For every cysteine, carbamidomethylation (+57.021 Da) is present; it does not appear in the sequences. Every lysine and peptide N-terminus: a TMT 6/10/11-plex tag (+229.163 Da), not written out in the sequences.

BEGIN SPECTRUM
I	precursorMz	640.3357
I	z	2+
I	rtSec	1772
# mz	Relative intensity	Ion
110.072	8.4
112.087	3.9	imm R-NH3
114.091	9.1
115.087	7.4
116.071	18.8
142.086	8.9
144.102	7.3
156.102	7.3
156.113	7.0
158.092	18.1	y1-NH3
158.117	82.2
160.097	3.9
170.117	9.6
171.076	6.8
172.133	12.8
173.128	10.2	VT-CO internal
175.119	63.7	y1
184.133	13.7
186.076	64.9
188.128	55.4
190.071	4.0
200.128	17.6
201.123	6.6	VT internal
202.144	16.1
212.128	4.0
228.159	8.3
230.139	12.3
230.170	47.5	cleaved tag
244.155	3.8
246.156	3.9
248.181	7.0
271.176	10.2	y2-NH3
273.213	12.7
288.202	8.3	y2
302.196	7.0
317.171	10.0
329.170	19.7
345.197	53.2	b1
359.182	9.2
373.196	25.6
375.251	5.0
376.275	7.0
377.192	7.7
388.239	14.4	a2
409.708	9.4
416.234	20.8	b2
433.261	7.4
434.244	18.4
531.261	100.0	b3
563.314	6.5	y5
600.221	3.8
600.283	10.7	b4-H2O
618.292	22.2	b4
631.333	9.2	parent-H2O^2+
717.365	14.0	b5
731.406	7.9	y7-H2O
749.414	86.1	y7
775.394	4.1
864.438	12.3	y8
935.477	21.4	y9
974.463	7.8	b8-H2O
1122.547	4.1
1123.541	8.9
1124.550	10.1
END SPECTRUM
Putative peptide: DAN[+0.9840]SVTSSLR (confidence 0.99)
PTMs: deamidation on N3 | Theoretical neutral mass: 1278.6618 Da | Share of listed intensity explained: 49% | Cleavages seen: 7 of 9 | Protein's organism: Mus musculus | Precursor neutral mass: 1278.657 Da | Order not shown by the fragments: T6-S8

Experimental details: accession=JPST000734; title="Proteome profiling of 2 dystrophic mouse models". Species: Mus musculus. The peptides come from proteins digested with trypsin. Instrument and fragmentation method: Q Exactive, HCD.